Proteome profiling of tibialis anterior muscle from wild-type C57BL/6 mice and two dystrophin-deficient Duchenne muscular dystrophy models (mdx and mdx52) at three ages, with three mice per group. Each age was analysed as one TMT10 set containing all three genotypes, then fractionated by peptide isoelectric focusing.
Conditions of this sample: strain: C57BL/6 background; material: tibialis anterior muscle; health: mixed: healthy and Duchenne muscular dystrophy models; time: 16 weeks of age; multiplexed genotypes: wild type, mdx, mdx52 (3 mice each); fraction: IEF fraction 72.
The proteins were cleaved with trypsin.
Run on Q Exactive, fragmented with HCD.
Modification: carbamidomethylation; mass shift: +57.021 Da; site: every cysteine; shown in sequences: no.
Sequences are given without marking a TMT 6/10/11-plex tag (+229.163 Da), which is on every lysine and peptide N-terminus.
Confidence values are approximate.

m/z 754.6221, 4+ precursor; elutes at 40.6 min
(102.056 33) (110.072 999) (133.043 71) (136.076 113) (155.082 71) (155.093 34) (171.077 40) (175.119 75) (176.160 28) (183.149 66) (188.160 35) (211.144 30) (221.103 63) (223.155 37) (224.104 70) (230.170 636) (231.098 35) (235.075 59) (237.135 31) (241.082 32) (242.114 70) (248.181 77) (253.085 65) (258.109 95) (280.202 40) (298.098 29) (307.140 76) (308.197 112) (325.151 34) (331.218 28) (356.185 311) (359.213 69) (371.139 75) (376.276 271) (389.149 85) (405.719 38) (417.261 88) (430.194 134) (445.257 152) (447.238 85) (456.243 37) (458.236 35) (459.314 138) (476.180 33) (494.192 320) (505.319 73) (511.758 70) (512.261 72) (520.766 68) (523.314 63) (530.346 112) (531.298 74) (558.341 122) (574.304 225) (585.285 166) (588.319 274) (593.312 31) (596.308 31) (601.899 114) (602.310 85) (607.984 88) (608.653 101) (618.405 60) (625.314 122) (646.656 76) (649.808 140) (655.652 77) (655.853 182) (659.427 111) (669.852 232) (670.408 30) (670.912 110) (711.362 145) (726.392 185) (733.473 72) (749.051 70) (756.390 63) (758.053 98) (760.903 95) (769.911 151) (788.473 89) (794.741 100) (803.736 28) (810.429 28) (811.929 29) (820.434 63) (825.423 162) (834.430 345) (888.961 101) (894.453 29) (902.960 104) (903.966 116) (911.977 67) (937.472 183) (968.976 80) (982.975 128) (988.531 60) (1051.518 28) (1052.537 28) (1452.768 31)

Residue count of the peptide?
Residue count: 22.

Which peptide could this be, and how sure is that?
ESEKENYLSEHCPPLHIPGSM(ox)S (prob. 95%)

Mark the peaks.
- 102.056: immonium E
- 110.072: immonium H
- 133.043: immonium C(cam)
- 136.076: immonium Y
- 224.104: PGS-H2O internal
- 230.170: tag ion
- 235.075: y(2)-H2O
- 242.114: PGS internal
- 253.085: y(2)
- 308.197: PPL internal
- 331.218: a(1)
- 359.213: b(1)
- 389.149: PGSM(ox) internal
- 430.194: y(5)-CH4SO
- 445.257: PPLH internal
- 476.180: y(5)-H2O
- 494.192: y(5)
- 531.298: b(5)^2
- 558.341: PPLHI internal
- 588.319: b(6)^2
- 602.310: b(11)^3
- 655.652: b(12)^3
- 669.852: b(7)^2
- 726.392: b(8)^2
- 758.053: b(15)^3
- 760.903: b(9)-H2O^2
- 769.911: b(9)^2
- 803.736: b(16)^3
- 825.423: b(10)-H2O^2
- 834.430: b(10)^2
- 894.453: b(11)-NH3^2
- 902.960: b(11)^2
- 982.975: b(12)^2
- 1051.518: y(10)

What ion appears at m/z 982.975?
You are looking at b(12)^2 at m/z 982.975, which corresponds to the first 12 residues (ESEKENYLSEHC), charge 2+.

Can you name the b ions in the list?
b1, b5, b6, b7, b8, b9, b10, b11, b12, b15 and b16.

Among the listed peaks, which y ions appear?
y2, y5 and y10.